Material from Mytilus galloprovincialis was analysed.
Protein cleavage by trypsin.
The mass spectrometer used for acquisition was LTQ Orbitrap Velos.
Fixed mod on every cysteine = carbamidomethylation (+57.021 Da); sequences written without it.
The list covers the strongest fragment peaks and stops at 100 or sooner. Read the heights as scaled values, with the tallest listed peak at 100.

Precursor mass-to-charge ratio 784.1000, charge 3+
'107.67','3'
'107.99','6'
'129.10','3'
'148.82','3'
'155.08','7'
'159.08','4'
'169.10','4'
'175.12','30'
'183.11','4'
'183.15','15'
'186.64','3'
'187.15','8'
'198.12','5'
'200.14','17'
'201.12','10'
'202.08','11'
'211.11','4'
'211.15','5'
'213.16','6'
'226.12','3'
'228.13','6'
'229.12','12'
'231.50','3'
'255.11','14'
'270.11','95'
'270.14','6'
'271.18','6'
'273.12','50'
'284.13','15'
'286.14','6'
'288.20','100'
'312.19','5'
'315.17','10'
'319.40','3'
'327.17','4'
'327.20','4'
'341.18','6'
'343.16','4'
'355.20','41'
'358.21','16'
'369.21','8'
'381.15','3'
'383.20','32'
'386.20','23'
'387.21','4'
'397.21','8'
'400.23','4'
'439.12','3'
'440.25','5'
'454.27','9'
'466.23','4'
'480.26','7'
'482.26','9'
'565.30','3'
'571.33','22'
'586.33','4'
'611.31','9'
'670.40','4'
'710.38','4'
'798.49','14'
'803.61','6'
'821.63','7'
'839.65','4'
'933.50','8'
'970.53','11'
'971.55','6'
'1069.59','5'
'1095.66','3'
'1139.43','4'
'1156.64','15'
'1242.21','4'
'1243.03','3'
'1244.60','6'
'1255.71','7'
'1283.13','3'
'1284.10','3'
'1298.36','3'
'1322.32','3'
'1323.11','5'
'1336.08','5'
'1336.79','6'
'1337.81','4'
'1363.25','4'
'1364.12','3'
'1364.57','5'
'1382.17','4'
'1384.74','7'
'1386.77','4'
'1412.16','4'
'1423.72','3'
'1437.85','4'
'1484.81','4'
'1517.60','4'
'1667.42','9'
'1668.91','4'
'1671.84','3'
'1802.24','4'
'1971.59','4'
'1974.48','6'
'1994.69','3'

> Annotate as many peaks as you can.
175.12 y1, 288.20 y2, 571.33 y5, 798.49 y7, 970.53 y9, 1069.59 y10, 1156.64 y11, 1255.71 y12, 1384.74 y13, 933.50 y18++, 159.08 b2, 273.12 b3, 386.20 b4, 271.18 y2-NH3, 255.11 b3-H2O, 565.30 b6-NH3, 358.21 a4, 270.11 int(PGD), 284.13 int(PAD), 286.14 int(GDI), 315.17 int(SNL), 327.20 int(NLV), 383.20 int(PGDI), 397.21 int(PADI), 440.25 int(DKVP), 611.31 int(PGDIVE)

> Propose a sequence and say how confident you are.
ASNLVPGDIVEVSVGDKVPADIR - 99%

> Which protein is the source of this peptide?
Calcium-transporting ATPase (MGAL_10B034809, A0A8B6G4E0), residues 142 to 164.

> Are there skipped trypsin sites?
Cleavage was missed after K17, for a total of 1.

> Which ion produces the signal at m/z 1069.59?
Ion: y10. m/z: 1069.59. Corresponds to the last 10 residues (VGDKVPADIR), charge 1+.